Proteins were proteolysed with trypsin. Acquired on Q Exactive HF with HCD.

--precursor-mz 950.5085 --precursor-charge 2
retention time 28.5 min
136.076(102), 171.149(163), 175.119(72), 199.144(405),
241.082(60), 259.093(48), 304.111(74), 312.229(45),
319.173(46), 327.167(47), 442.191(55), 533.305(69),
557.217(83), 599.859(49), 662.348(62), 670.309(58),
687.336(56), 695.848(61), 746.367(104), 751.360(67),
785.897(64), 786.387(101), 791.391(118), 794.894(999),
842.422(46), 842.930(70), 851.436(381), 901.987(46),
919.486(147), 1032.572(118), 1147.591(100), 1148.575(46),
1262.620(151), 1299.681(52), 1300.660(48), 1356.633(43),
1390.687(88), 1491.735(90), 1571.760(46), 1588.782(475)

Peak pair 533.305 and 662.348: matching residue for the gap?
The gap amounts to 129.043; the matching residue is glutamate (E) at residue mass 129.043.

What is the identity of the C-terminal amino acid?
Arginine [R].

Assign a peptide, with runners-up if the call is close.
VVLPTQDDIKEETIGSR, near certain

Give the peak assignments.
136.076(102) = unknown, 171.149(163) = a2, 175.119(72) = y1, 199.144(405) = b2,
241.082(60) = internal EE-H2O, 259.093(48) = internal EE, 304.111(74) = unknown, 312.229(45) = b3,
319.173(46) = y3, 327.167(47) = internal PTQ, 442.191(55) = internal PTQD, 533.305(69) = y5,
557.217(83) = internal PTQDD, 599.859(49) = unknown, 662.348(62) = y6, 670.309(58) = internal PTQDDI,
687.336(56) = y12-NH3++, 695.848(61) = y12++, 746.367(104) = y13++, 751.360(67) = unknown,
785.897(64) = y14-H2O++, 786.387(101) = y14-NH3++, 791.391(118) = y7, 794.894(999) = y14++,
842.422(46) = unknown, 842.930(70) = y15-NH3++, 851.436(381) = y15++, 901.987(46) = unknown,
919.486(147) = y8, 1032.572(118) = y9, 1147.591(100) = y10, 1148.575(46) = unknown,
1262.620(151) = y11, 1299.681(52) = unknown, 1300.660(48) = unknown, 1356.633(43) = unknown,
1390.687(88) = y12, 1491.735(90) = y13, 1571.760(46) = y14-NH3, 1588.782(475) = y14

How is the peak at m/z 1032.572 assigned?
That's y9 at m/z 1032.572, in other words the last 9 residues (IKEETIGSR), charge 1+.